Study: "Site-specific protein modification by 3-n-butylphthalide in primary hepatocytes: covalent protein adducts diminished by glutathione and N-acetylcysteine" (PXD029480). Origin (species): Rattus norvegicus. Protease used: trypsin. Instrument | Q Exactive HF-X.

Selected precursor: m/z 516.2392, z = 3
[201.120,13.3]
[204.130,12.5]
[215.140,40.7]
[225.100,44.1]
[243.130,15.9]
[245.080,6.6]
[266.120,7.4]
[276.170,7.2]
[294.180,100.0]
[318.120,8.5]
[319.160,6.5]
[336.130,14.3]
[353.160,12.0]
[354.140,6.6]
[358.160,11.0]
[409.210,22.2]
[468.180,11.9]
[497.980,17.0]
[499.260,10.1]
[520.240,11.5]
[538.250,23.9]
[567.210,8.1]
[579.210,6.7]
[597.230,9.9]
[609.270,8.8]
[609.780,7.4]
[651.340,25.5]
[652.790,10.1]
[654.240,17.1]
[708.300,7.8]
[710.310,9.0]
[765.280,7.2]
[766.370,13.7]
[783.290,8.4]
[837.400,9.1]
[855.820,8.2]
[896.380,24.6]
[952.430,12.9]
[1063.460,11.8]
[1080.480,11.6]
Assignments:
y2 +FK 294.180
y3 +D 409.210
y4 +E 538.250
y5 +I 651.340
y6 +D 766.370
y7 +A 837.400
y8 +D 952.430
y9 +Q 1080.480
y10(2+) +H 609.270
y11(2+) +S 652.790
b2 +LE 243.130
b6 710.310
b8 +AD 896.380
y2-H2O 276.170
y4-H2O 520.240
y9-NH3 1063.460
y12-H2O(2+) 708.300
a2 215.140
SH internal 225.100
ESH-H2O internal 336.130
ESH internal 354.140
DIE internal 358.160
SHQD internal 468.180
Rank 1: LESHQDADIEDFK (confidence 99%)
Modified residues: none
Calculated mass: 1545.6947 Da
Precursor mass error: +0.7 ppm
Backbone bonds with an ion: 10 of 12
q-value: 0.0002
Protein: Endoplasmic reticulum chaperone BiP (Hspa5, P06761)
Protein positions: 605-617
Taxon: Rattus norvegicus
Cleavage: one end was not made by the enzyme
Order not shown by the fragments: L1-E2, F12-K13